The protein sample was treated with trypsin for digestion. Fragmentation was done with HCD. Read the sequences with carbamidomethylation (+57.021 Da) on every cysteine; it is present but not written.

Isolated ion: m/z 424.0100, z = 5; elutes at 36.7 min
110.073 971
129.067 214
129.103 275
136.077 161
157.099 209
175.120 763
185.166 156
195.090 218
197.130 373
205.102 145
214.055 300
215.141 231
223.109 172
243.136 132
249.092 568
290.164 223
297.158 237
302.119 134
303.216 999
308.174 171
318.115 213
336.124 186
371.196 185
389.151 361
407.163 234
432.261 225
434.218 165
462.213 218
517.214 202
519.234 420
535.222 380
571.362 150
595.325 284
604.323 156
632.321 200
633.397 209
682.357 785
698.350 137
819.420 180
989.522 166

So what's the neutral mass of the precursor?
Neutral mass: 2115.014 Da; formula: (m/z − 1.00728) × 5.

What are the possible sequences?
TM(+15.99)SAQIEGGVHGLHSYEKR (very likely)

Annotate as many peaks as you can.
[(110.073, "Imm-H"), (129.103, "int GV-CO"), (136.077, "Imm-Y"), (157.099, "int GV"), (175.120, "y1"), (195.090, "int HG"), (215.141, "int IE-CO"), (243.136, "int IE"), (249.092, "b2"), (303.216, "y2"), (308.174, "int HGL"), (318.115, "b3-H2O"), (336.124, "b3"), (371.196, "int QIE"), (389.151, "b4-H2O"), (407.163, "b4"), (432.261, "y3"), (517.214, "b5-H2O"), (535.222, "b5"), (595.325, "y4"), (604.323, "y10-H2O++"), (682.357, "y5"), (819.420, "y6"), (989.522, "y8")]